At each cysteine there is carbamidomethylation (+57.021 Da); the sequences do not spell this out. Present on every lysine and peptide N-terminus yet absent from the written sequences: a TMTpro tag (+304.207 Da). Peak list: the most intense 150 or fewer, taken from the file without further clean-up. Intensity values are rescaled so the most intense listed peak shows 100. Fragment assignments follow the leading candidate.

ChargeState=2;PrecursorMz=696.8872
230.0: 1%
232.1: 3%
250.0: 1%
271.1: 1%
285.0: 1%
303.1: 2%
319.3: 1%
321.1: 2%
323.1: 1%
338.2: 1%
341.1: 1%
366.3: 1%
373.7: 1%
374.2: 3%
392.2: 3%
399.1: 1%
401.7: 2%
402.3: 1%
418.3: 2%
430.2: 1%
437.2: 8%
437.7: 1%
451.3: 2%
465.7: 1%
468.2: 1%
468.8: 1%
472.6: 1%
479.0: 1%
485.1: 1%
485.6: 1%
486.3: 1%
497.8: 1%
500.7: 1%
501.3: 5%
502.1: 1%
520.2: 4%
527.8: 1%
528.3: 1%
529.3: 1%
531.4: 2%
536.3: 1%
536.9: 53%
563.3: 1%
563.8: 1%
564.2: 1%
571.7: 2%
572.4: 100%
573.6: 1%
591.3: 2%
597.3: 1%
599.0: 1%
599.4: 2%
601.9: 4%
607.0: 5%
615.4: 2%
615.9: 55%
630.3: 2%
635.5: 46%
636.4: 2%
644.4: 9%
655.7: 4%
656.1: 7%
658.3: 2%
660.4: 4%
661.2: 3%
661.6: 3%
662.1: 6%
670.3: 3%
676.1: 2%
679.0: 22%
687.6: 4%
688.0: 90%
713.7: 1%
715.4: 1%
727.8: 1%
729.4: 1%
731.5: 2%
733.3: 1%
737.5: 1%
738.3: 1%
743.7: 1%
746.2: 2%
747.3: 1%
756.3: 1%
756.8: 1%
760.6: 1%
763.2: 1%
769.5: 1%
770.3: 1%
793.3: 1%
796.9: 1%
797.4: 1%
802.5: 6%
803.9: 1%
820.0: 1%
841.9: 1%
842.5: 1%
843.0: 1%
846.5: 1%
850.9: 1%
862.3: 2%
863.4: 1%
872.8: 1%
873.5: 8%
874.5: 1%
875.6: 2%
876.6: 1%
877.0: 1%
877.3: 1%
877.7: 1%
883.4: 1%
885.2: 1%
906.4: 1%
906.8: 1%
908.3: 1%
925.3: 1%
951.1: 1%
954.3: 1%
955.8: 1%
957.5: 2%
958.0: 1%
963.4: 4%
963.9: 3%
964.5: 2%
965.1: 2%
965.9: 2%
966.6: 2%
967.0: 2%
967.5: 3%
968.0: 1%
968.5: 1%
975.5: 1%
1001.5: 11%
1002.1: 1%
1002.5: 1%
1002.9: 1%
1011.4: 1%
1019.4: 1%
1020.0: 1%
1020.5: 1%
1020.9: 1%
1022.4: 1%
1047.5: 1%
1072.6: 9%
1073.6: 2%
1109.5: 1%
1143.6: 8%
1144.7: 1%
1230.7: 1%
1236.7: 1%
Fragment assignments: y_4 = 321.1; y_5 +A = 392.2; y_6 +Q = 520.2; y_7 +A = 591.3; b_2 +LI = 531.4; b_3 +E = 660.4; b_4 +A = 731.5; b_5 +A = 802.5; b_6 +A = 873.5; b_7 +Q = 1001.5; b_8 +A = 1072.6; b_9 +A = 1143.6; y_3-H2O = 232.1; y_5-H2O = 374.2; y_8-H2O or b_11++ = 644.4; precursor-H2O++ = 688.0; b_6 13C = 874.5; b_8 13C = 1073.6; b_9 13C = 1144.7
Hits: {"LIEAAAQAASGS": "very strong, 99%"}
PTMs: only the fixed ones
Mass error: +1.3 ppm
Intensity explained: 28%
Bond coverage: 8 of 11
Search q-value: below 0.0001
Protein's organism: Streptomyces formicae
Neutral mass: 1391.760 Da
Stretches of unproven order: L1-I2, S10-S12

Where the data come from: The analysed material came from Streptomyces formicae. Cleaved with trypsin. The peptide ions were fragmented by CID; the mass spectrometer was Orbitrap Eclipse. MS2 resolution: low (0.5 m/z tolerance).